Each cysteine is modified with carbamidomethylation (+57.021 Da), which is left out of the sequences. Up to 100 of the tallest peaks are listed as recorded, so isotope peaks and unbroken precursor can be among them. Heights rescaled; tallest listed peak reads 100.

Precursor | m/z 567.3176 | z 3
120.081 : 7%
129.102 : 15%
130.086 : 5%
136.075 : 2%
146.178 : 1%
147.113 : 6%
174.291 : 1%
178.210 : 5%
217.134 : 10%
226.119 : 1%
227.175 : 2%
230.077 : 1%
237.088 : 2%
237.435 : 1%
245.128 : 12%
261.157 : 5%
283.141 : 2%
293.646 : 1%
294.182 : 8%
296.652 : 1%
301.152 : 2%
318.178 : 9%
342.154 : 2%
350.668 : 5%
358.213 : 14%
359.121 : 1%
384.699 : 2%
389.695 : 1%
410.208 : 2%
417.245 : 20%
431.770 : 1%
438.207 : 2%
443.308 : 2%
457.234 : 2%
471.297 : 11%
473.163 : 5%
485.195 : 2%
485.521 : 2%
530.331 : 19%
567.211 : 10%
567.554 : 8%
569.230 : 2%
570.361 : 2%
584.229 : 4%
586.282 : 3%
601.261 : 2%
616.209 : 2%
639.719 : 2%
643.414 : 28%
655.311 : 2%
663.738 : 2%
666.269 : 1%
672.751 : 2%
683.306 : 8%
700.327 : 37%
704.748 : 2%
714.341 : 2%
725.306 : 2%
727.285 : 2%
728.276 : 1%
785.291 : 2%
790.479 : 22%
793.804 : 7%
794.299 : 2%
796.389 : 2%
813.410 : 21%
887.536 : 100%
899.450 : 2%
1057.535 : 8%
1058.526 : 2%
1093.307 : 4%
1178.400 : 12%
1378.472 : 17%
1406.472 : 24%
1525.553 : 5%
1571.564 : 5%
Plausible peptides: {"VKNDENIPFLLVGNK": "very high, 99%"}
PTMs: none
Elemental formula: C77H126N20O23
Share of listed intensity explained: 69%
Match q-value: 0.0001
Measured neutral mass: 1698.931 Da
Stretches of unproven order: V1-E5
Fragment ions: y8 at 887.536, b6 at 700.327, y6 at 643.414, y7 at 790.479, b7 at 813.410, y4 at 417.245, y5 at 530.331, y1-H2O at 129.102, IPF internal at 358.213, PF internal at 245.128, IPFL internal at 471.297, PF-CO internal at 217.134, y3 at 318.178, b6-NH3 at 683.306, b9 at 1057.535, F immonium at 120.081, y1 at 147.113, NDEN internal at 473.163, y1-NH3 at 130.086, b6++ at 350.668, y2 at 261.157, b5 at 586.282, b7-NH3 at 796.389, b6-NH3++ at 342.154, LL internal at 227.175, y3-NH3 at 301.152, b5++ at 293.646, ND internal at 230.077, NDE internal at 359.121

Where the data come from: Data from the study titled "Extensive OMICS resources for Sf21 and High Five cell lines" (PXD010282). The study's record names Spodoptera frugiperda and Trichoplusia ni. Recorded for this sample: strain: High Five; material: cells; extract: tryptic peptides, high pH reversed-phase prefractionated; method: MaxQuant Andromeda peak list, HCD FTMS. Proteins were cut into peptides with trypsin. Multiply charged fragments may be listed at their singly charged m/z, since the data were charge-deconvoluted.